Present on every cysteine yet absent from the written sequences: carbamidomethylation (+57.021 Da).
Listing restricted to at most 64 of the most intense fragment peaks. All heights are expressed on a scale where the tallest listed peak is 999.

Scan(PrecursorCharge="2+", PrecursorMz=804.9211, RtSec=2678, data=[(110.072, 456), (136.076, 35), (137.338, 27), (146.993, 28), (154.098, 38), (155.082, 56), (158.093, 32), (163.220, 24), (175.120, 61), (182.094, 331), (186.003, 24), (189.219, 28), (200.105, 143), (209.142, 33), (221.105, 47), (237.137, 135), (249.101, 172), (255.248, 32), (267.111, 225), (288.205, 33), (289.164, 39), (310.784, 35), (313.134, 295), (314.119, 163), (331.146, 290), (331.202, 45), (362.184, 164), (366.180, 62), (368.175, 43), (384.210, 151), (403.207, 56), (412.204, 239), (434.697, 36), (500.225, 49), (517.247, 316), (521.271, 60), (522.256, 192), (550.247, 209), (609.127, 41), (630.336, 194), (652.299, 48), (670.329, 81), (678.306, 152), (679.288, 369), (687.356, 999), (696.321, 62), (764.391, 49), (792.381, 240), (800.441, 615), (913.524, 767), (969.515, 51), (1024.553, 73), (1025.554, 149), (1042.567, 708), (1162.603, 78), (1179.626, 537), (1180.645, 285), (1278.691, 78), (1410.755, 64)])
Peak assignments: 175.12 y1; 289.16 y2; 403.21 y3; 517.25 y4; 630.34 y5; 687.36 y6; 800.44 y7; 913.52 y8; 1042.57 y9; 1179.63 y10; 1278.69 y11; 200.11 b2; 331.15 b3; 696.32 b6; 158.09 y1-NH3; 500.23 y4-NH3; 670.33 y6-NH3; 1024.55 y9-H2O; 1025.55 y9-NH3; 1162.60 y10-NH3; 182.09 b2-H2O; 313.13 b3-H2O; 314.12 b3-NH3; 412.20 b4-H2O; 550.25 b5-NH3; 678.31 b6-H2O; 679.29 b6-NH3; 792.38 b7-NH3; 209.14 internal VH-CO; 237.14 internal VH; 249.10 internal HE-H2O; 267.11 internal HE; 366.18 internal VHE; 368.18 internal MVH; 110.07 H immonium
Leading candidate: QAMVHELLGINNNR (high)
PTMs: none
Mass error: +4.6 ppm
Organism: Homo sapiens

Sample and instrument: The sample was taken from Homo sapiens. MS2 fragmentation method: HCD.